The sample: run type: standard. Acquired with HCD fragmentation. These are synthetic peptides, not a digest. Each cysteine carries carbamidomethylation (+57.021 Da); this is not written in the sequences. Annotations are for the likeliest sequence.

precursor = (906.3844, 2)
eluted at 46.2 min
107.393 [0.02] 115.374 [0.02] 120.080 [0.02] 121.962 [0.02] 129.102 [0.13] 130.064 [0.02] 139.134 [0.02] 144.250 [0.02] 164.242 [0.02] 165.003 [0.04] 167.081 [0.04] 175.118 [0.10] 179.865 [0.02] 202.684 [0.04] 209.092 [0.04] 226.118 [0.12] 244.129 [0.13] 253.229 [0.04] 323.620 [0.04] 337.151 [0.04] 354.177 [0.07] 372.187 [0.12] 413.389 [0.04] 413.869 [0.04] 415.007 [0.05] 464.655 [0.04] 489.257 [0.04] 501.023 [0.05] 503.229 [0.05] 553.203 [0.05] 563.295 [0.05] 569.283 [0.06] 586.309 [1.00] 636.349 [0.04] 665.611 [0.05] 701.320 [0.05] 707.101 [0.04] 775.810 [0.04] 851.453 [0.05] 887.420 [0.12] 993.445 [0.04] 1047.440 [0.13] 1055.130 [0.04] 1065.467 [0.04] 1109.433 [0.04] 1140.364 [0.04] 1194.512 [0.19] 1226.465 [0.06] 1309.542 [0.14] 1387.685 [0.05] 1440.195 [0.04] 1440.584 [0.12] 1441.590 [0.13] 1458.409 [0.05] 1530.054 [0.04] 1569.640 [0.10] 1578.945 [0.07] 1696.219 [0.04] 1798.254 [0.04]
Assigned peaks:
ion	m/z
immonium F	120.080
y1	175.118
b2-H2O	226.118
b2	244.129
b3-H2O	354.177
b3	372.187
y3	489.257
b4	503.229
y4-NH3	569.283
y4	586.309
y11-H2O^2	775.810
y6	887.420
y7	1047.440
y8	1194.512
b9	1226.465
y9	1309.542
y10	1440.584
y10 M+1	1441.590
Likeliest peptide: DKQMDFCWDPWQR
Confidence: 99%
Alternative assignments: nothing close
Modified residues: only the fixed ones
Elemental formula: C80H110N22O23S2
Mass error: -0.7 ppm
Bond coverage: 9 of 12
Neutral mass: 1810.754 Da
Order taken from the database: D1-K2, W8-D9, W11-Q12